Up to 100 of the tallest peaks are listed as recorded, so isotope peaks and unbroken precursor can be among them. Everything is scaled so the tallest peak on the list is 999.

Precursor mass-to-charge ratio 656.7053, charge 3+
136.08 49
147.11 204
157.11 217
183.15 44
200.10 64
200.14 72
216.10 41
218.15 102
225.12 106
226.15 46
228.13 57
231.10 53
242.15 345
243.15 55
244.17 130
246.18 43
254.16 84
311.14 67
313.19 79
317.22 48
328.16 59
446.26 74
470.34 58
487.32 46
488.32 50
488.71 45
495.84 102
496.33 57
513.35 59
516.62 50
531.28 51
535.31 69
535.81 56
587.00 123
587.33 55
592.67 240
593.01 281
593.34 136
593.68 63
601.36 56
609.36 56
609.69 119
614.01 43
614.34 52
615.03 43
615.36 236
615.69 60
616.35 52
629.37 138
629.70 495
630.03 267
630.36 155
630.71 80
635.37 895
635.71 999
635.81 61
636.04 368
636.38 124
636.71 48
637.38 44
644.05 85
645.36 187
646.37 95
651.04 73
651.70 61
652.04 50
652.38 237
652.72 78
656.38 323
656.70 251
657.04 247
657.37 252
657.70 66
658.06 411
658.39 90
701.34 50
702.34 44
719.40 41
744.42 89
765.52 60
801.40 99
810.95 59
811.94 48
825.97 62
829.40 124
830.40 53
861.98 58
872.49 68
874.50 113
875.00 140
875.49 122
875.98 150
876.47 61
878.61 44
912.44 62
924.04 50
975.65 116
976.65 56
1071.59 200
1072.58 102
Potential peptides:
* RPGFEGGQM[+15.9949]PLIRRLPK (confidence 90%)
Elemental formula: C87H146N28O22S | Mass error: +2.7 ppm | Backbone bonds with an ion: 7 of 16 | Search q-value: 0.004
Fragment matches: [(147.11, "y1"), (226.15, "y2-H2O"), (244.17, "y2"), (254.16, "b2"), (488.32, "y8-NH3^2+"), (488.71, "b9^2+"), (513.35, "y4"), (635.37, "p-CH4SO^3+"), (635.71, "p-CH4SO^3+ isotope"), (636.04, "p-CH4SO^3+ 2nd isotope"), (636.38, "p-CH4SO^3+ 3rd isotope"), (651.04, "p-NH3^3+"), (656.70, "p^3+"), (657.04, "p^3+ isotope"), (657.37, "p^3+ 2nd isotope"), (657.70, "p^3+ 3rd isotope"), (701.34, "b7"), (702.34, "b7 isotope"), (765.52, "y6-NH3"), (801.40, "a8"), (829.40, "b8"), (830.40, "b8 isotope"), (912.44, "b9-CH4SO"), (975.65, "y8-NH3"), (976.65, "y8-NH3 isotope")]

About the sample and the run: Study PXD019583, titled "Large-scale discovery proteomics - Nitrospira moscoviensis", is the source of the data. Organism of origin: Nitrospira moscoviensis. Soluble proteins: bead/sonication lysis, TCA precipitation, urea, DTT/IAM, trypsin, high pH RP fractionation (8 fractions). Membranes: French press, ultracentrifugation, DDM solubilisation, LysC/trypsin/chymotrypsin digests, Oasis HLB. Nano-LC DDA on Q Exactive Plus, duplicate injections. Sample conditions: strain: M-1; genome: NZ_CP011801.1; material: cells; medium: NOB mineral salts medium with nitrite; setting: membrane bioreactor, steady state; extract: membrane protein fraction (DDM solubilised). For digestion, trypsin was used.